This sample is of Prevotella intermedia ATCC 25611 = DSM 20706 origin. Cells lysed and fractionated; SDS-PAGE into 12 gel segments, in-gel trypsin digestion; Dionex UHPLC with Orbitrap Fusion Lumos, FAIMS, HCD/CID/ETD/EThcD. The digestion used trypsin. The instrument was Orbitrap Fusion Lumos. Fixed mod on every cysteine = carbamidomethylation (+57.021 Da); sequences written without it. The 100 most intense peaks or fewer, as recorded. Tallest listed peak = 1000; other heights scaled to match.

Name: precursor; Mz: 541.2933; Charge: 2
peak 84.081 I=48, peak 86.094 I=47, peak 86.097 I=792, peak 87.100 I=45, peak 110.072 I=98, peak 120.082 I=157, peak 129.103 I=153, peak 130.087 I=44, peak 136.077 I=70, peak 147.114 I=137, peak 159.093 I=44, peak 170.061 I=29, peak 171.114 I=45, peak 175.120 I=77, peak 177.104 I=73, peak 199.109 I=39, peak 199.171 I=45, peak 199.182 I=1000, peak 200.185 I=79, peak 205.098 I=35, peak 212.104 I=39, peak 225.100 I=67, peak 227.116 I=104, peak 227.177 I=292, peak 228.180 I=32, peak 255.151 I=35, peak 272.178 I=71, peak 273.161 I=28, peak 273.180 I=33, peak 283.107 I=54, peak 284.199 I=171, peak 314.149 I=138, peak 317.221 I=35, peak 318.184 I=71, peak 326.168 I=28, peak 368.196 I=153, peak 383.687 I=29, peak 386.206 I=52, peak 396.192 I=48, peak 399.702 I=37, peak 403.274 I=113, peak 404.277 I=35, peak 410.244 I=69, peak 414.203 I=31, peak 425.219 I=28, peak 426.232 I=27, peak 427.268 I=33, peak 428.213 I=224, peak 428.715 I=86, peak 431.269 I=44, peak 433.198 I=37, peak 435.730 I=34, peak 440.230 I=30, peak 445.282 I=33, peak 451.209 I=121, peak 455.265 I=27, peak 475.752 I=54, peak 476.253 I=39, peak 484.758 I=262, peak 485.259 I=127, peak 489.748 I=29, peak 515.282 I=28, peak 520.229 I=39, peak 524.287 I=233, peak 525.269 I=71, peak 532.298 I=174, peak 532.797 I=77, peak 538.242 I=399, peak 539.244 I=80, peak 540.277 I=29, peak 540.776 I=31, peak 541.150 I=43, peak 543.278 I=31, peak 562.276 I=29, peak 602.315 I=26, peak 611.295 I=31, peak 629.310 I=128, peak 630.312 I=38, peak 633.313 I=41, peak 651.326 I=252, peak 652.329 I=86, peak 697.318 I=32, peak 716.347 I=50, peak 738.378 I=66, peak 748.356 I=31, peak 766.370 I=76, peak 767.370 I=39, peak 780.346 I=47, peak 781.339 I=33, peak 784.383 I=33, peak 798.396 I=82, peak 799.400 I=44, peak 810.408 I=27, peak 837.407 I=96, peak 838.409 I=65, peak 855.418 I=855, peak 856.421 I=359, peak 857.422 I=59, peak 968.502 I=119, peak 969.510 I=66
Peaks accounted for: a2 at 199.182; y8 at 855.418; Imm-L/I at 86.097; y5 at 538.242; y8 isotope at 856.421; b2 at 227.177; y9^2 at 484.758; y6 at 651.326; y8^2 at 428.213; b3 at 284.199; Imm-F at 120.082; y3 at 314.149; y9^2 isotope at 485.259; y4 at 451.209; y9 at 968.502; a4 at 403.274; y2 at 227.116; Imm-H at 110.072; y8-18 at 837.407; y8^2 isotope at 428.715; y6 isotope at 652.329; y7 at 798.396; y5 isotope at 539.244; a2 isotope at 200.185; int GF-28 at 177.104; int LGF at 318.184; int SH at 225.100; y9 isotope at 969.510; y8-18 isotope at 838.409; y8 2nd isotope at 857.422; y9-18^2 at 475.752; Imm-L/I isotope at 87.100; int LG at 171.114; b4 at 431.269; y7 isotope at 799.400; y6-18 at 633.313; y5-18 at 520.229; y9-18^2 isotope at 476.253; y4-18 at 433.198; y7^2 at 399.702; a4 isotope at 404.277; int GF at 205.098; b2 isotope at 228.180; y6^2 at 326.168; int ISHS at 425.219
Proposed peptide: LLGFISHSHA
Conf.: confident, 99%
PTMs: none
Molecular formula: C50H76N14O13
Calculated mass: 1080.5716 Da
Matched intensity: 70%
Bonds covered: 8 of 9
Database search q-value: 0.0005
Measured neutral mass: 1080.572 Da